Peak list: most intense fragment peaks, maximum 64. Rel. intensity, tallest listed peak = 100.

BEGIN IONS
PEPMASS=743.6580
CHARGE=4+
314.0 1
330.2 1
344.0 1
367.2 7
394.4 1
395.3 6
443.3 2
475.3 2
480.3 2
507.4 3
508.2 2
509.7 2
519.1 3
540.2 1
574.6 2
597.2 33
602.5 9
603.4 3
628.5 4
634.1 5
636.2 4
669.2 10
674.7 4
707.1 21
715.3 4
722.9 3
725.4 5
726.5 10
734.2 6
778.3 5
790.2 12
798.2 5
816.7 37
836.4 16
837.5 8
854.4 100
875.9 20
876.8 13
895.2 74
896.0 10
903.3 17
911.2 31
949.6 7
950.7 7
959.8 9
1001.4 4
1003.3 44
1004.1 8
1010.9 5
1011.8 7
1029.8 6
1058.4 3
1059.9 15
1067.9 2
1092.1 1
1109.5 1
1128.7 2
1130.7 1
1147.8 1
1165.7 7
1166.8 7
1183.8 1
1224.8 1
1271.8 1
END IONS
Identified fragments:
| m/z | ion |
|---|---|
| 395.3 | b4-17 |
| 597.2 | y17^3 |
| 669.2 | y19^3 |
| 707.1 | y20^3 |
| 778.3 | y22^3 |
| 790.2 | y15^2 or b16^2 |
| 816.7 | y23^3 |
| 836.4 | b8-18 |
| 837.5 | b8-18 M+1 |
| 854.4 | b8 |
| 895.2 | y17^2 |
| 911.2 | y26^3 |
| 949.6 | b9-18 |
| 959.8 | y18^2 |
| 1003.3 | y19^2 |
| 1059.9 | y20^2 |
| 1128.7 | y10 |
Plausible peptides:
1. QLGIIDDVISEPLGGAHKDIEQQALAIK (99%)
Modified residues: none
Molecular formula: C131H219N35O43
Calculated monoisotopic mass: 2970.6026 Da
Precursor error: +0.1 ppm
Share of listed intensity explained: 66%
Backbone bonds with an ion: 8 of 27
Protein's organism: Staphylococcus aureus
Residues whose order the peaks leave open: Q1-L2, G3-I5, D7-V8, P12-K18, D19-K28

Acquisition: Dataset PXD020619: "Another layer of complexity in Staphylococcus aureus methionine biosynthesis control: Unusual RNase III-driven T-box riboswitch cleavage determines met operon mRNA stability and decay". Sample source (organism): Staphylococcus aureus subsp. aureus str. Newman. The sample: strain: Newman; material: cells; medium: chemically defined medium without methionine; treatment: methionine addition after methionine deprivation; dose: 10 mM methionine. Proteins were digested with trypsin. The fragment scans are low resolution (about ±0.5 m/z).